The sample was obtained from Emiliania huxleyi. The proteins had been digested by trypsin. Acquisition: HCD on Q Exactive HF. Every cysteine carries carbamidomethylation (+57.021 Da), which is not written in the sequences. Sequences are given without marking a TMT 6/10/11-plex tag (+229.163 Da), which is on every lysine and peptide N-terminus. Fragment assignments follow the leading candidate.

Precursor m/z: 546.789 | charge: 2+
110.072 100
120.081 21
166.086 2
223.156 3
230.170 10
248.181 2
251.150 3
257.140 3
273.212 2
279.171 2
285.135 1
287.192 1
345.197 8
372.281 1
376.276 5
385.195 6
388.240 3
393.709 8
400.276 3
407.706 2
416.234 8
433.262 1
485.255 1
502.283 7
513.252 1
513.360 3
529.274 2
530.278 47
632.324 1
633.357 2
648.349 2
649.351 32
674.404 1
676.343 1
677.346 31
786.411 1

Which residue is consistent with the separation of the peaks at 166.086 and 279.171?
Subtraction gives 113.085, which matches the residue mass of leucine or isoleucine (L/I) (113.084).

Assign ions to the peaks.
m/z 166.086: y1
m/z 279.171: y2
m/z 345.197: b1
m/z 416.234: b2
m/z 530.278: b3
m/z 677.346: b4
m/z 407.706: b5++
m/z 513.252: b3-NH3
m/z 388.240: a2
m/z 502.283: a3
m/z 649.351: a4
m/z 223.156: int HL-CO
m/z 251.150: int HL
m/z 257.140: int FH-CO
m/z 285.135: int FH
m/z 110.072: Imm-H
m/z 120.081: Imm-F
m/z 230.170: intact tag

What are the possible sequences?
DANFHLF - 95%